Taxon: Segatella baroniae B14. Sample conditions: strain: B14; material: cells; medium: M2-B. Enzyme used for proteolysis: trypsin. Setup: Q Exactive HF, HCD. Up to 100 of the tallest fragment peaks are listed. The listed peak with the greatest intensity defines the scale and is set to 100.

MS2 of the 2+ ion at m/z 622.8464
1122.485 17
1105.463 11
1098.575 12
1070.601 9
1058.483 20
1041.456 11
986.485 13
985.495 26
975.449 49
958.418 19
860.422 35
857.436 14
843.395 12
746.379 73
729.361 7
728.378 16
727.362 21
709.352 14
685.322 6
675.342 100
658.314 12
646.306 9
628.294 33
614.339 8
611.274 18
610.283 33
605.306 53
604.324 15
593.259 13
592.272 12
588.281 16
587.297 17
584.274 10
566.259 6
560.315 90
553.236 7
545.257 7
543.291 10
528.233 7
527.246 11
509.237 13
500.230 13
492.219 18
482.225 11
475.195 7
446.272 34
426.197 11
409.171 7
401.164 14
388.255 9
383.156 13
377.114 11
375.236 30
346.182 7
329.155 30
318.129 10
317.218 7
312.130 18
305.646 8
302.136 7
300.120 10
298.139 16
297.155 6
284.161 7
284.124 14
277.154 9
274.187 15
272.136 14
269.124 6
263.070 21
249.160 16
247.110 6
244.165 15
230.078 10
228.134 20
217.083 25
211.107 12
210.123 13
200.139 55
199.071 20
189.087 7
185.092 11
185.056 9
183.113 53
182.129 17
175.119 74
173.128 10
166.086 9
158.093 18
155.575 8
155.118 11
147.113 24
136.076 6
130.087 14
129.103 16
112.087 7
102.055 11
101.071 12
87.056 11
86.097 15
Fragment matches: 147.11 = y1 | 317.22 = y3 | 388.26 = y4 | 857.44 = b7 | 985.50 = b9 | 1098.58 = b10 | 129.10 = y1-H2O | 130.09 = y1-NH3 | 728.38 = y7-NH3 | 86.10 = L/I immonium | 102.06 = E immonium | 112.09 = R-NH3 immonium
First choice: RLETVEEAGLK, 0.90
Chemical formula: C53H93N15O19 | Mass error: +0.8 ppm | Bond coverage: 4 of 10 | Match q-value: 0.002 | From protein: Polyribonucleotide nucleotidyltransferase (pnp, D8DXI4) | Protein's organism: Segatella baroniae | Precursor neutral mass: 1243.678 Da | Order not fixed by the main ion series: R1-E7